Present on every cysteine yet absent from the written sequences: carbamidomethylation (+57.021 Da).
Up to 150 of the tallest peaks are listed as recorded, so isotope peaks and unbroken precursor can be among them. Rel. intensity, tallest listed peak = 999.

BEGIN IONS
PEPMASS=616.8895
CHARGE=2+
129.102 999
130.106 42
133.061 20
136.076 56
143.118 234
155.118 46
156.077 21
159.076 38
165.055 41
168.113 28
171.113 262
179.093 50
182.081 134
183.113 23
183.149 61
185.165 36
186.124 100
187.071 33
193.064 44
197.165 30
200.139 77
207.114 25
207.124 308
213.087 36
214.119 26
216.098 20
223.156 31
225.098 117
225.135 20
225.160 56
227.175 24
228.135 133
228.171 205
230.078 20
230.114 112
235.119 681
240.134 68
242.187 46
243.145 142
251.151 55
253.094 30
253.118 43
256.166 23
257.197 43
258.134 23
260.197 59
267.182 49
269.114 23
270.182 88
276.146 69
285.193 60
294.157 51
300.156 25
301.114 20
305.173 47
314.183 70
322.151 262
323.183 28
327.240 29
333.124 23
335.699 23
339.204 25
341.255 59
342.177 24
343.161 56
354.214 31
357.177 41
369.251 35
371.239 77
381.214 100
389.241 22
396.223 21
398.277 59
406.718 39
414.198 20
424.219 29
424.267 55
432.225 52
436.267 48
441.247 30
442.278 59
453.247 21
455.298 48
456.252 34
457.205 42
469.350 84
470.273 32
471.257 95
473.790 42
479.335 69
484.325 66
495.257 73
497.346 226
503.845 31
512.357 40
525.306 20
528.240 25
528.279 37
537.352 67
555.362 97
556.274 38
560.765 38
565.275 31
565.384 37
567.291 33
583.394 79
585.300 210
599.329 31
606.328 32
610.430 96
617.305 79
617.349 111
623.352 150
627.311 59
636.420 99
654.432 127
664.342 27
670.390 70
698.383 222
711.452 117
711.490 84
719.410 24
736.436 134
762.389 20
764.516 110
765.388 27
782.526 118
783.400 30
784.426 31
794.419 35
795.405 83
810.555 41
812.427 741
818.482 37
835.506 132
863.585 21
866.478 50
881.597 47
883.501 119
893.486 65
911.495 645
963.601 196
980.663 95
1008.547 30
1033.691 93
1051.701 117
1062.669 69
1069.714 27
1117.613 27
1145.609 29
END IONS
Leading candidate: GLVKVIKNKAY
Confidence: 0.99
Formula: C58H101N15O14
Monoisotopic mass: 1231.7652 Da
Precursor error: -0.6 ppm
Explained intensity: 25%
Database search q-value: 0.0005
Protein's organism: Caenorhabditis elegans
Precursor neutral mass: 1231.764 Da
Order taken from the database: G1-L2
Peak assignments: 171.11 -> b2 | 143.12 -> a2 | 497.35 -> b5 | 963.60 -> y8 | 623.35 -> y5 | 182.08 -> y1 | 736.44 -> y6 | 835.51 -> y7 | 1051.70 -> b10 | 381.21 -> y3 | 610.43 -> b6 | 980.66 -> b9 | 1033.69 -> b10-H2O | 270.18 -> b3 | 469.35 -> a5 | 371.24 -> int(KNK) | 495.26 -> y4 | 314.18 -> int(NKA) | 1062.67 -> y9 | 479.34 -> b5-H2O | 484.33 -> int(IKNK) | 398.28 -> b4 | 442.28 -> int(KNKA) | 341.26 -> int(LVK) | 136.08 -> imm. Y | 455.30 -> int(VIKN) | 242.19 -> a3 | 253.12 -> y2 | 473.79 -> y8-NH3^2 | 818.48 -> y7-NH3 | 606.33 -> y5-NH3 | 327.24 -> int(VKV) | 719.41 -> y6-NH3

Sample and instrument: Sample source (organism): Caenorhabditis elegans. Recorded for this sample: strain: syp-4::ha(ie29); gfp::cosa-1(meIs8); genotype: HA-tagged SYP-4, GFP-tagged COSA-1; material: meiotic nuclei from germline; time: young adult (48 hours after L1); medium: peptone-enriched nematode growth medium with E. coli OP50; treatment: bait: anti-HA antibody (SYP-4::HA); extract: anti-HA immunoprecipitation, in-gel digestion. Digestion protease: chymotrypsin.